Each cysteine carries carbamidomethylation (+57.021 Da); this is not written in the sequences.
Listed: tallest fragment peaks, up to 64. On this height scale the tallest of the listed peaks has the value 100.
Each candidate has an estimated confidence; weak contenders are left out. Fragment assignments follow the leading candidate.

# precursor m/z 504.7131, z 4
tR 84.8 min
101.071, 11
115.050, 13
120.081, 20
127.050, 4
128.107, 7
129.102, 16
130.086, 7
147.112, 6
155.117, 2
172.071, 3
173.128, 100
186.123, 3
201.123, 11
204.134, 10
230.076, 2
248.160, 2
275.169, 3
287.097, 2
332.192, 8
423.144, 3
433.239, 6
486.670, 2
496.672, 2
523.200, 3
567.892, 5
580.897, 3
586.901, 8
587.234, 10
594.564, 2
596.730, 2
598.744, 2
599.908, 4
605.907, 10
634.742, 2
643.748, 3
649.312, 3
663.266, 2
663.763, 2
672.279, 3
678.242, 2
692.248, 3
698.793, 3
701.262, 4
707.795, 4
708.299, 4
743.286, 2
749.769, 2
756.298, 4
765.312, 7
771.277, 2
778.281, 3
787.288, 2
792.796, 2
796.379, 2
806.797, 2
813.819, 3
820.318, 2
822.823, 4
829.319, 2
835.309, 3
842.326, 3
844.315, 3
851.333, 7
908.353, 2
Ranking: unassigned
Observed mass: 2014.823 Da

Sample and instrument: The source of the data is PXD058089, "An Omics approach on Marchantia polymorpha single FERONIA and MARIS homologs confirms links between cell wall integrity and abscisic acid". The sample derives from Marchantia polymorpha. Recorded for this sample: run type: fraction series; material: thallus with rhizoids; pooled conditions: Tak-1, Tak-2, Mpfer-1, Mpmri-1; extract: strong cation exchange fractionation; fraction: SCX fraction 6. The protease here was trypsin. MS/MS on Q Exactive Plus, fragmentation by HCD.